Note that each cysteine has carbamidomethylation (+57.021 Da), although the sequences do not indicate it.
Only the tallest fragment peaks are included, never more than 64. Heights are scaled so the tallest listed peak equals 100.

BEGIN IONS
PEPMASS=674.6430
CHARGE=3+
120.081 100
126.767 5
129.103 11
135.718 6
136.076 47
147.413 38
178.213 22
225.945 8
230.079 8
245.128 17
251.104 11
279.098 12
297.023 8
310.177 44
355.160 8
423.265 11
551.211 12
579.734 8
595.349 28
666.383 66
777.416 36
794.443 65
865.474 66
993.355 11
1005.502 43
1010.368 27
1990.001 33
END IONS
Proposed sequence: YDSGQTEDNFAQATALYK
Probability correct: 99%
Not ruled out: -
Precursor mass error: +2.8 ppm; Backbone bonds with an ion: 9 of 17; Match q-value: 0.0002; Protein match: Catalase (LOC113495760, A0A7E5VQN8); Location: 431-448; Precursor neutral mass: 2020.907 Da; Residues the ladder does not order: Y1-D2, S3-Q5, T6-N9, T14-A15, Y17-K18
Fragment annotation: 120.081 [imm F], 666.383 [y6], 865.474 [y8], 794.443 [y7], 136.076 [imm Y], 310.177 [y2], 777.416 [y7-17], 595.349 [y5], 1010.368 [b9], 279.098 [b2], 551.211 [b5], 251.104 [a2], 129.103 [y1-18], 993.355 [b9-17], 423.265 [y3], 230.079 [internal-DN]

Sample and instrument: The study covers Spodoptera frugiperda and Trichoplusia ni. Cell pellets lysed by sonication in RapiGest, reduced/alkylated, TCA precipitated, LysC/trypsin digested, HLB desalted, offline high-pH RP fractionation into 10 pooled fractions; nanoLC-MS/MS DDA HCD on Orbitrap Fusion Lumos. Protease used: trypsin. Peaks come from MaxQuant's processed lists, in which most multiply charged fragments are given as 1+.